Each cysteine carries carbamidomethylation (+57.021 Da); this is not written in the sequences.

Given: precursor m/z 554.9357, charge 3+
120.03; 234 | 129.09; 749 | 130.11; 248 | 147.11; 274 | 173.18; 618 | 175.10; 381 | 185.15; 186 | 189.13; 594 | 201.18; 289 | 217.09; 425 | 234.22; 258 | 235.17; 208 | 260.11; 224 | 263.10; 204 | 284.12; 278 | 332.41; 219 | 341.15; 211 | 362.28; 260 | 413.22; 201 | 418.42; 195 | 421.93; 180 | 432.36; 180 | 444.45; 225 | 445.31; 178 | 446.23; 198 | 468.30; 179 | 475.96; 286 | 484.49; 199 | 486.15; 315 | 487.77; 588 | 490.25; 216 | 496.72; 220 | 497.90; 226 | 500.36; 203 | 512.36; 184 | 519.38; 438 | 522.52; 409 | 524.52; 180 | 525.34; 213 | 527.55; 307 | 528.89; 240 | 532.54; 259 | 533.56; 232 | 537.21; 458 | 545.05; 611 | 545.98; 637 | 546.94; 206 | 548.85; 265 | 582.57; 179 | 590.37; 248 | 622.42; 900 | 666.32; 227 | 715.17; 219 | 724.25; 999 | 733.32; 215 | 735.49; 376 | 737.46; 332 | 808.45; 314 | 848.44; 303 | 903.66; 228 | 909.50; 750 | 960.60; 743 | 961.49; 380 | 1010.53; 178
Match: SEN(deam)GSVKGPSEASAVSR, 0.98
Theoretical neutral mass: 1661.7857 Da
Mass error: -0.2 ppm
Explained intensity: 29%
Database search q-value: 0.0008
Source protein: Uncharacterized protein (TGME49_250820, A0A125YIE5)
Position in protein: 964-980
Protein's organism: Toxoplasma gondii
Residues whose order the peaks leave open: S1-E2, G4-V6, P9-E11, A14-S16
Fragment assignments:
ion	m/z
y15++	724.25
y10	960.60
y11++	545.05
a2	189.13
b11++	537.21
y5	519.38
b2	217.09
y1	175.10
y10 isotope	961.49
y6	590.37
y9	903.66
y14++	666.32
y5++	260.11
y4	432.36

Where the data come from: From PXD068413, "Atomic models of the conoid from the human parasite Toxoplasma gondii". Source species: Toxoplasma gondii. Isolated conoid preparation run on 12% Bis-Tris SDS-PAGE, lanes cut into three sections and pooled, in-gel trypsin digestion; 2 h gradient on C18 CSH nanocolumn, Orbitrap Eclipse OT-IT-HCD. The proteins underwent trypsin digestion. Measurements were performed with Orbitrap Eclipse as the instrument. MS2 resolution: low (0.5 m/z tolerance).